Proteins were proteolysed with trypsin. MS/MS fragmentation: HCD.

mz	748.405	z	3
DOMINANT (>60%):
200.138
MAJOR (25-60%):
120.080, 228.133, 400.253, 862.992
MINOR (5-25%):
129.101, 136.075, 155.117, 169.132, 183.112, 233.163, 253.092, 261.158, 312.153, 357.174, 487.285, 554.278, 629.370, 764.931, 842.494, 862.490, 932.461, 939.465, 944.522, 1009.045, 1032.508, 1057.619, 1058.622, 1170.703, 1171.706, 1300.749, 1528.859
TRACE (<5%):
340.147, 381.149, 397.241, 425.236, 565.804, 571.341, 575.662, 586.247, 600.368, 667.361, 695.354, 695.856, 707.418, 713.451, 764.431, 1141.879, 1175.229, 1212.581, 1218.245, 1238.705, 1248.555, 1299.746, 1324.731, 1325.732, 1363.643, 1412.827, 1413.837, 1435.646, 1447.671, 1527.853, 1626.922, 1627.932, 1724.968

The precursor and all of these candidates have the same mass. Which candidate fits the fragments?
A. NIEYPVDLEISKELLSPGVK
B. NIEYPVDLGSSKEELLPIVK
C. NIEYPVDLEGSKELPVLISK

The answer is A.

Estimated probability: 99%
Assignments: y4 (400.253), y5 +S (487.285), y6 +L (600.368), y7 +L (713.451), y8 +E (842.494), y10 +SK (1057.619), y11 +I (1170.703), y12 +E (1299.746), y13 +L (1412.827), y14 +D (1527.853), y14 2+ (764.431), y15 +V (1626.922), y16 2+ +P (862.490), b2 +NI (228.133), b3 +E (357.174), y1-H2O (129.101), b3-NH3 (340.147), a2 (200.138), internal PVD (312.153), internal PVDL (425.236), internal PVDLE (554.278), internal PVDLEI (667.361), immonium Y (136.075), y14 2+ M+1 (764.931), y10 M+1 (1058.622), y14 M+1 (1528.859)